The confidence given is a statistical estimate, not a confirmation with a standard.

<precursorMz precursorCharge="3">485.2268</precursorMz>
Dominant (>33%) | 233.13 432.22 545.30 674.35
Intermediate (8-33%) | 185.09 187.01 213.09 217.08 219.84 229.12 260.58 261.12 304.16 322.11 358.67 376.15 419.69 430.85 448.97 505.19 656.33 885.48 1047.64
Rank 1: [Delta:H(2)C(2)]-YADEM[Oxidation]KEIQER (prob. 0.90)
PTMs: an acetaldehyde adduct on the N-terminus and oxidation on M5; Calculated mass: 1452.6555 Da; Precursor mass error: +2.1 ppm; Intensity explained: 65%; Bond coverage: 7 of 10; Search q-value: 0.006; Observed mass: 1452.659 Da
Annotation:
  233.13 a2
  261.12 b2
  304.16 y2
  376.15 b3
  432.22 y3
  505.19 b4
  545.30 y4
  656.33 y5-H2O
  674.35 y5
  885.48 y7-CH4SO

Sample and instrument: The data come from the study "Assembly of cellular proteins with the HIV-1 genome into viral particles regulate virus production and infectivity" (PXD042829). Species of origin: Homo sapiens. Recorded for this sample: strain: Jurkat Flp-In T-REx; material: GFP-trap immunoprecipitate from cell lysate. The proteins underwent trypsin digestion. For these measurements the instrument was Q Exactive. Fragment m/z values are singly charged equivalents where a charge could be assigned, and as recorded otherwise.